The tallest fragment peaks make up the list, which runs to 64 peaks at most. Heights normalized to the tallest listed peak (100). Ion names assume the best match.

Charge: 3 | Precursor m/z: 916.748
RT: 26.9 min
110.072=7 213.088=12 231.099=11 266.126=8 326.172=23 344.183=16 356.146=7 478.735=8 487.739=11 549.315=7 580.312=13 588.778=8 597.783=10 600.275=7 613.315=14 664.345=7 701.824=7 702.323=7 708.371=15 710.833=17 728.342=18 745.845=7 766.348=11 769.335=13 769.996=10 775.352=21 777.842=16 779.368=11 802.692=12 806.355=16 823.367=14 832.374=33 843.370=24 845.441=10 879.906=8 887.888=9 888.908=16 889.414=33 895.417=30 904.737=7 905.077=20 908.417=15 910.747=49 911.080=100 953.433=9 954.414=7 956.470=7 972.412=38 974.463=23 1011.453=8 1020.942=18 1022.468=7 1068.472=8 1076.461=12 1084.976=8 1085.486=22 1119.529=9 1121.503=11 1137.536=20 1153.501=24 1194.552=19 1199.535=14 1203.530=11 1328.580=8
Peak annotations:
613.315 y4
728.342 y5
843.370 y6
972.412 y7
1085.486 y8
1199.535 y9
600.275 y9^2
1328.580 y10
777.842 y12^2
806.355 y13^2
887.888 y14^2
1020.942 y16^2
1084.976 y17^2
1153.501 y18^2
231.099 b2
344.183 b3
580.312 b5
708.371 b6
974.463 b8
487.739 b8^2
1137.536 b9
1194.552 b10
597.783 b10^2
710.833 b12^2
775.352 b13^2
832.374 b14^2
888.908 b15^2
953.433 b16^2
1068.472 b18^2
549.315 y4-64
664.345 y5-64
779.368 y6-64
908.417 y7-64
954.414 y7-18
745.845 y12-64^2
769.335 y12-17^2
1076.461 y17-17^2
1121.503 y18-64^2
213.088 b2-18
326.172 b3-18
956.470 b8-18
478.735 b8-18^2
1119.529 b9-18
588.778 b10-18^2
701.824 b12-18^2
702.323 b12-17^2
766.348 b13-18^2
823.367 b14-18^2
879.906 b15-18^2
895.417 precursor-64^3
910.747 precursor-18^3
911.080 precursor-17^3
266.126 internal HQ
356.146 internal PEE
110.072 H immonium
889.414 b15^2 isotope
Putative peptide: ETIVHQHEYGPEENLEDDM(ox)YRK (prob. 0.99)
Bonds covered: 15 of 21
Protein match: DNA repair protein complementing XP-A cells (XPA, P23025)
Position in protein: 238-259
Measured neutral mass: 2747.222 Da

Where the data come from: The sample material stems from Homo sapiens. Digested with trypsin. Fragmentation was done with HCD.